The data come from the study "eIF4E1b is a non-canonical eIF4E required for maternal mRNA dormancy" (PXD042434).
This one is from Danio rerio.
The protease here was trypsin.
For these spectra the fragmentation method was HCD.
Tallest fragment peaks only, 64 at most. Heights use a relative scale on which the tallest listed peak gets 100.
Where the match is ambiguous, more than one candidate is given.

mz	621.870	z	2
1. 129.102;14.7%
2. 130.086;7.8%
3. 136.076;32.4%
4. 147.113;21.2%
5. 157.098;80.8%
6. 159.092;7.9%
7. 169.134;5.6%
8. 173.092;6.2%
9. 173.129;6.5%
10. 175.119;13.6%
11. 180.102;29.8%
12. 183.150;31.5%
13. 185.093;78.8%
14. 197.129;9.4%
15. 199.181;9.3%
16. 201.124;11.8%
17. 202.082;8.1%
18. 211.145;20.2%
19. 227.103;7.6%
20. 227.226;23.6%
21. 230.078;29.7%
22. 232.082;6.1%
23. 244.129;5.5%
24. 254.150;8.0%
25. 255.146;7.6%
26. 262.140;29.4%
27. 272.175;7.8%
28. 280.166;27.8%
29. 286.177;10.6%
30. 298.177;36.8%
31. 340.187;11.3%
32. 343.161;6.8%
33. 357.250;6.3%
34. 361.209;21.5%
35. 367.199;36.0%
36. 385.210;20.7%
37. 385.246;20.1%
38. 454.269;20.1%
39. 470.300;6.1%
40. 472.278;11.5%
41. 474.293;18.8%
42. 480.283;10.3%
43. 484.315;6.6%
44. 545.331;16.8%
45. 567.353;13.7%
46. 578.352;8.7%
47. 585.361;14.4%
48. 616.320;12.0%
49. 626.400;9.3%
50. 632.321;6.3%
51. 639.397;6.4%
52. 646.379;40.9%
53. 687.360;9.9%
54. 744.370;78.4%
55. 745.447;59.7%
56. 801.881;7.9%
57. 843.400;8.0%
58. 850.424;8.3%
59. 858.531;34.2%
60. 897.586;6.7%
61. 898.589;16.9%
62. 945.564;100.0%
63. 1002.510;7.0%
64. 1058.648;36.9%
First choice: SPLSIVTALVDK (0.99)
Modifications: none
Molecular formula: C56H99N13O18
Monoisotopic mass: 1241.7231 Da
Intensity explained: 63%
Backbone bonds with an ion: 11 of 11
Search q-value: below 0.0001
Measured neutral mass: 1241.725 Da
Order taken from the database: none
Peak identities:
m/z 129.102: y1-H2O
m/z 130.086: y1-NH3
m/z 147.113: y1
m/z 157.098: a2
m/z 173.092: int. TA
m/z 173.129: int. LS-CO
m/z 183.150: int. PL-CO
m/z 185.093: b2
m/z 201.124: int. LS
m/z 211.145: int. PL
m/z 244.129: y2-H2O
m/z 262.140: y2
m/z 280.166: b3-H2O
m/z 286.177: int. TAL
m/z 298.177: b3
m/z 361.209: y3
m/z 367.199: b4-H2O
m/z 385.210: b4
m/z 385.246: int. IVTA
m/z 474.293: y4
m/z 480.283: b5-H2O
m/z 545.331: y5
m/z 578.352: y11++
m/z 646.379: y6
m/z 745.447: y7
m/z 858.531: y8
m/z 945.564: y9
m/z 1058.648: y10